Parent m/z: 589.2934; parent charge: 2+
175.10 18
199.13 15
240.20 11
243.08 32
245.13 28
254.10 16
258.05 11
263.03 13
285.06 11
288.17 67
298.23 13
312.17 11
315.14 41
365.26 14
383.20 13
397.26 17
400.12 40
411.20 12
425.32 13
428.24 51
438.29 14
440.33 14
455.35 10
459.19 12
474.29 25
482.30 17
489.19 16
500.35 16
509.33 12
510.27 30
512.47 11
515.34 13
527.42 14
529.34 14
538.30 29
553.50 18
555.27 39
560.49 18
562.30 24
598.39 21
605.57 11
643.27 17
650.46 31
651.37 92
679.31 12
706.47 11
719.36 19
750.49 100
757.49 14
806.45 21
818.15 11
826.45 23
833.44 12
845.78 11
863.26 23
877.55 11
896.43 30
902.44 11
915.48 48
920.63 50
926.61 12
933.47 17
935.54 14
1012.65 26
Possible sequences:
#1 C(+57.02)PGLVATNMSK (confident, 99%)
Mods: carbamidomethylation on C1
Calculated monoisotopic mass: 1176.5631 Da
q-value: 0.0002
Precursor neutral mass: 1176.572 Da
Order not fixed by the main ion series: C1-P2, T7-N8, M9-K11
Peak assignments:
- y3, 365.26
- y6, 651.37
- y7, 750.49
- y9, 920.63
- b2, 258.05
- b3, 315.14
- b4, 428.24
- b5, 527.42
- b6, 598.39
- y5-H2O, 562.30
- b2-H2O, 240.20
- b5-H2O or y10(2+), 509.33

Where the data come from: The sample was taken from Leishmania donovani. Sample conditions: strain: HU3; material: promastigote cells; time: mid-logarithmic growth phase; medium: RPMI with 10% fetal bovine serum and hemin. Enzyme used for proteolysis: trypsin. MS instrument: LTQ Orbitrap Velos. Fragments were measured at unit resolution, so match them within 0.5 m/z.